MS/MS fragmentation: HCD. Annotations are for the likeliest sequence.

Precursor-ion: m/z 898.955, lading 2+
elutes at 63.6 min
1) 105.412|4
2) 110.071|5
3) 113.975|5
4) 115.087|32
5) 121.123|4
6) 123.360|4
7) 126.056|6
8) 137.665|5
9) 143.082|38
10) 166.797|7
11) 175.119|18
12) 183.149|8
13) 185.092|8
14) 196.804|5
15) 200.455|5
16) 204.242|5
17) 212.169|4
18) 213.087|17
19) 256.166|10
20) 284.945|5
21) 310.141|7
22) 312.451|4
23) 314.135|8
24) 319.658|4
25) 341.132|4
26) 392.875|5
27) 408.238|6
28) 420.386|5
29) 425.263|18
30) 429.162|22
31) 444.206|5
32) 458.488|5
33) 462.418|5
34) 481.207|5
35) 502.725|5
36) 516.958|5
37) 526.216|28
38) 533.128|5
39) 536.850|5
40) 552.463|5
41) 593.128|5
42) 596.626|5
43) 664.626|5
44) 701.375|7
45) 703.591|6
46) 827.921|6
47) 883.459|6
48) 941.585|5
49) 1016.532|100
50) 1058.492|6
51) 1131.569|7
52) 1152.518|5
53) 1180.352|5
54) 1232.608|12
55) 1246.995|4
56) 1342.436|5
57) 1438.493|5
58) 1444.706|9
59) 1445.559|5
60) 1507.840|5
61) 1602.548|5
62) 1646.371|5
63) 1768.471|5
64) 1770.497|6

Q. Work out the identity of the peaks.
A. 175.119 is y1, 425.263 is y3, 701.375 is y5, 1016.532 is y8, 1131.569 is y9, 1232.608 is y10, 827.921 is y14++, 143.082 is b1, 256.166 is b2, 408.238 is y3-NH3, 115.087 is a1, 185.092 is int(PD-CO), 213.087 is int(PD), 310.141 is int(PPD), 314.135 is int(PDT), 429.162 is int(PDTD), 526.216 is int(PPDTD), 110.071 is Imm-H

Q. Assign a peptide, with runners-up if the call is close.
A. [Carbamyl]-VLPPDTDPAFFEHLR
Estimated probability: 99%
Other contenders: none in contention

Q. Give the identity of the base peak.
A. The ion y8 gives the peak at m/z 1016.532; it corresponds to the last 8 residues (PAFFEHLR), charge 1+.

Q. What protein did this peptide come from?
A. Nicotinate phosphoribosyltransferase (NAPRT, Q6XQN6), residues 83 to 97.